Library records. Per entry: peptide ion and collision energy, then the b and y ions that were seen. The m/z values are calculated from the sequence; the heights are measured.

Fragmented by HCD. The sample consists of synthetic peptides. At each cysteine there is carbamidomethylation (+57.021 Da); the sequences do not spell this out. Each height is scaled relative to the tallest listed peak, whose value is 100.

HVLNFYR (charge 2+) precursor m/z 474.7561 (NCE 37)
175.12[30] y1
237.13[38] b2
338.18[6] y2
464.26[4] b4
485.25[6] y3
599.29[17] y4
611.33[3] b5
712.38[100] y5
811.45[57] y6

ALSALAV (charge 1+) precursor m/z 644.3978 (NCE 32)
185.13[52] b2
189.12[12] y2
272.16[74] b3
302.21[8] y3
343.20[100] b4
456.28[31] b5
527.32[9] b6

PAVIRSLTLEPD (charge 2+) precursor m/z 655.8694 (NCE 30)
134.04[4] y1
169.10[5] b2
231.10[100] y2
268.17[2] b3
360.14[2] y3
419.76[4] b8++
476.30[4] b9++
537.35[2] b5
540.82[10] b10++
589.35[1] b11++
737.47[3] b7
838.51[6] b8
951.60[11] b9
1043.57[2] y9
1080.64[60] b10
1142.64[2] y10

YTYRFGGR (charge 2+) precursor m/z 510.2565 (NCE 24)
175.12[81] y1
265.12[89] b2
289.16[26] y3
378.20[43] y6++
428.72[23] y7++
436.23[100] y4
584.28[40] b4
731.35[15] b5
755.39[9] y6
845.39[70] b7

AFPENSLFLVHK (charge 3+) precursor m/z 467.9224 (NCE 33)
147.11[19] y1
192.12[22] y3++
219.11[40] b2
248.67[5] y4++
284.17[100] y2
322.20[10] y5++
378.74[1] y6++
383.24[46] y3
422.26[2] y7++
445.21[4] b4
479.28[3] y8++
496.32[44] y4
543.80[3] y9++
592.33[66] y10++
643.39[60] y5
646.28[2] b6
756.48[11] y6
843.51[18] y7
957.55[44] y8
1086.59[26] y9

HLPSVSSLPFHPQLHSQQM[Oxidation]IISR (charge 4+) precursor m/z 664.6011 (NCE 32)
175.12[5] y1
251.15[100] b2
262.15[5] y2
375.24[5] y3
435.24[2] b4
488.32[4] y4
530.94[2] y13+++
534.30[2] b5
558.28[3] y9++
612.32[7] y15+++
614.83[2] y10++
635.35[4] y5
650.35[2] b12++
708.03[2] y18+++
708.37[8] b7
714.38[1] b13++
727.38[25] y12++
741.06[1] y19+++
763.41[4] y6
795.91[7] y13++
802.42[9] y21+++
821.45[5] b8
869.45[2] y14++
891.47[3] y7
917.97[33] y15++
974.51[4] y16++
978.50[6] y8
1018.03[5] y17++
1061.55[11] y18++
1065.57[2] b10
1111.08[4] y19++
1154.60[6] y20++
1228.65[1] y10
1453.76[7] y12

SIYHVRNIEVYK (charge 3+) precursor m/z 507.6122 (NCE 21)
147.11[3] y1
201.12[11] b2
378.71[1] b6++
461.26[3] y7++
510.80[6] y8++
556.80[4] b9++
579.32[16] y9++
606.33[7] b10++
660.86[100] y10++
687.86[3] b11++
717.40[1] y11++